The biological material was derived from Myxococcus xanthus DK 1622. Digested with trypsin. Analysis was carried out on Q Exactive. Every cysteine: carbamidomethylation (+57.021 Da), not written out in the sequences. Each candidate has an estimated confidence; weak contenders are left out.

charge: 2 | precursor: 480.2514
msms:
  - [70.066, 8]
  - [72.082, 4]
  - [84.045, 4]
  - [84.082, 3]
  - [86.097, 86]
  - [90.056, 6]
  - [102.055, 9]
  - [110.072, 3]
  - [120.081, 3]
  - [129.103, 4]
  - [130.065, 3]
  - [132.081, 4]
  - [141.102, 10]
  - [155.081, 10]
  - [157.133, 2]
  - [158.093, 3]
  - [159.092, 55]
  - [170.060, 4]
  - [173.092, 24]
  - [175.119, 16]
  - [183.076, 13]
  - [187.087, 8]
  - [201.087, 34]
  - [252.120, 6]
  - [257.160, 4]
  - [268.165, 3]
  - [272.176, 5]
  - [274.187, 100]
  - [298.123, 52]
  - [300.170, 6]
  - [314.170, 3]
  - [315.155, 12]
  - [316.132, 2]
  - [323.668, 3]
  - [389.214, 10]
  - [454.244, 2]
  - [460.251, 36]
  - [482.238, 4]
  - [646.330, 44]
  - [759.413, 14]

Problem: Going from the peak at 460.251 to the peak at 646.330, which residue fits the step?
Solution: A difference of 186.079 is observed; it matches tryptophan (W), residue mass 186.079.

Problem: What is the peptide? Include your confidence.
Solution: EALWADVR (99%)

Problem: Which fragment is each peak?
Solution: 274.187 y2; 86.097 Imm-L/I; 159.092 Imm-W; 646.330 y5; 460.251 y4; 201.087 b2; 173.092 a2; 175.119 y1; 759.413 y6; 183.076 b2-H2O; 315.155 y5-NH3²⁺; 389.214 y3; 102.055 a1; 300.170 LW internal; 272.176 LW-CO internal; 482.238 b4-H2O; 84.045 Imm-E-H2O; 257.160 y2-NH3; 72.082 Imm-V; 314.170 b3; 323.668 y5²⁺; 158.093 y1-NH3